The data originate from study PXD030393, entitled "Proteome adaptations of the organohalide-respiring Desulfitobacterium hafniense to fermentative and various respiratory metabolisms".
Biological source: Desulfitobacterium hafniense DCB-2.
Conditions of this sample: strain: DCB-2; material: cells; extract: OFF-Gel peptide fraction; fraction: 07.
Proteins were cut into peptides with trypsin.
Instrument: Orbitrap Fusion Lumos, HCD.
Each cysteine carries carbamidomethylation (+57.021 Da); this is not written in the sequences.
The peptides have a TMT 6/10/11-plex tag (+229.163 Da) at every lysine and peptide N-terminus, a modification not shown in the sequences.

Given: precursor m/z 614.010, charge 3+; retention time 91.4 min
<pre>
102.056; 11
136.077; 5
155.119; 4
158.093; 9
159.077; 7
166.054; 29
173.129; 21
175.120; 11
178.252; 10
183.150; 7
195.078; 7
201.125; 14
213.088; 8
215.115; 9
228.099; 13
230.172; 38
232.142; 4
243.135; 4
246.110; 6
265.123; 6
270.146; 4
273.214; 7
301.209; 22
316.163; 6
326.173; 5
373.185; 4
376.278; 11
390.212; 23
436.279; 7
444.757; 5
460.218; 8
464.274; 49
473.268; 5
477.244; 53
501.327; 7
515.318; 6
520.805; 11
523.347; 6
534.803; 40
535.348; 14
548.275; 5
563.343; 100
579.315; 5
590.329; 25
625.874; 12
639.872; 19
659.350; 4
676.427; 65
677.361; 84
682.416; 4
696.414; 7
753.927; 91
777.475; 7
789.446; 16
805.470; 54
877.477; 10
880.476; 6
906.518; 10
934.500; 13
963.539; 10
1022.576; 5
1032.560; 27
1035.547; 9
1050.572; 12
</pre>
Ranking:
  AYVLETGSISISGTGR 0.99
Matched intensity: 70%
Bonds covered: 14 of 15
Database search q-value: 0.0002
From protein: ABC transporter related (Dhaf_4922, B8G0I0)
Assignments: 563.343 b3; 677.361 y7; 676.427 b4; 805.470 b5; 477.244 y5; 464.274 b2; 230.172 intact tag; 1032.560 b8-H2O; 590.329 y6; 390.212 y4; 301.209 b1; 173.129 internal-SI-CO; 201.125 internal-SI; 535.348 a3; 934.500 y10; 228.099 internal-TGS-H2O; 1050.572 b8; 102.056 imm E; 175.120 y1; 877.477 y9; 963.539 b7; 906.518 b6; 215.115 y2-NH3; 1035.547 y11; 158.093 y1-NH3; 460.218 y5-NH3; 436.279 a2; 159.077 internal-TG; 273.214 a1; 777.475 a5; 246.110 internal-TGS; 316.163 y3-NH3; 136.077 imm Y; 1022.576 a8; 243.135 internal-LE; 232.142 y2; 659.350 y7-H2O; 373.185 y4-NH3